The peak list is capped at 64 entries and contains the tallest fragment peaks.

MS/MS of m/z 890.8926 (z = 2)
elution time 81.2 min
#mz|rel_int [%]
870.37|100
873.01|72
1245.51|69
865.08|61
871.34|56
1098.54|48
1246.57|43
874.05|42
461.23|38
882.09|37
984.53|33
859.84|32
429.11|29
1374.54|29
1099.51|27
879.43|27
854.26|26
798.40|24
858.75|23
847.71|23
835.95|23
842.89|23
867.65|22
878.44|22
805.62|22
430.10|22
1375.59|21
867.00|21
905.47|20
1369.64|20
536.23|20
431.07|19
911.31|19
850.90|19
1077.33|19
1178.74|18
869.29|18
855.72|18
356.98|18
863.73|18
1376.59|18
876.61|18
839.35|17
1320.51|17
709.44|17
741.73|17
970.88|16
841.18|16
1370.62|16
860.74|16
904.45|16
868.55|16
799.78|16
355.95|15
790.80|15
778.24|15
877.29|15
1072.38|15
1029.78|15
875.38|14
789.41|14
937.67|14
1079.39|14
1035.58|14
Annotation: none made
Peptide: not identified
Neutral mass: 1779.771 Da

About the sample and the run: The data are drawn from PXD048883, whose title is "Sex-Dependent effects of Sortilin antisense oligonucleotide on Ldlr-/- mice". Taxon: Mus musculus. Recorded for this sample: material: aortic arch; genotype: Ldlr knockout; medium: high-fat diet; time: 15 weeks of treatment; treatment: control antisense oligonucleotide (ASO-CT). Proteins were cut into peptides with trypsin. The instrument in this experiment was Orbitrap Fusion Lumos; ions were fragmented by CID. Fragments were measured at unit resolution, so match them within 0.5 m/z.